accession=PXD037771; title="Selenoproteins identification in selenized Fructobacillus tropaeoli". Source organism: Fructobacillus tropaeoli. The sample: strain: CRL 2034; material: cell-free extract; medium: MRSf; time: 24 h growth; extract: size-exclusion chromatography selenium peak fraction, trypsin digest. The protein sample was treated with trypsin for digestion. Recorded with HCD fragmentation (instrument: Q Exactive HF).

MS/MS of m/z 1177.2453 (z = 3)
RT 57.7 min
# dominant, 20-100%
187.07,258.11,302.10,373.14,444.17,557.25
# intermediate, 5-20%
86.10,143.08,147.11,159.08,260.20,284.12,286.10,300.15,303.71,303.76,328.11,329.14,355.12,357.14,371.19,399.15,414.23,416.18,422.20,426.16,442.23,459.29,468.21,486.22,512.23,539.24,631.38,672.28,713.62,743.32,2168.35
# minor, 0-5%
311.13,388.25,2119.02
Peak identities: 444.17 = b5+ | 373.14 = b4+ | 302.10 = b3+ | 258.11 = internal-ADA | 187.07 = b2+ | 557.25 = b6+ | 86.10 = immonium L/I | 159.08 = a2+ | 329.14 = internal-ADAA | 371.19 = internal-DAAL | 300.15 = internal-ALD | 260.20 = y2+ | 672.28 = b7+ | 426.16 = b5-H2O+ | 459.29 = y4+ | 147.11 = y1+ | 416.18 = a5+ | 143.08 = internal-AA | 743.32 = b8+ | 355.12 = b4-H2O+ | 631.38 = y6+ | 539.24 = b6-H2O+ | 388.25 = y3+
Leading candidate: DADAALDAATNNQGFTAAQSAGTTAITNHVTAAQLK - 90%
PTMs: none
Mass error: +1.7 ppm
Share of listed intensity explained: 78%
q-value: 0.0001
Protein match: Exopolysaccharide export protein/domain GumC/Wzc1 (GumC) (R53137_KAKDMLNK_00104, A0ABN9YNG7)
Location: 2145-2180
Measured neutral mass: 3528.714 Da
Stretches of unproven order: D1-A2, A9-V30, T31-A32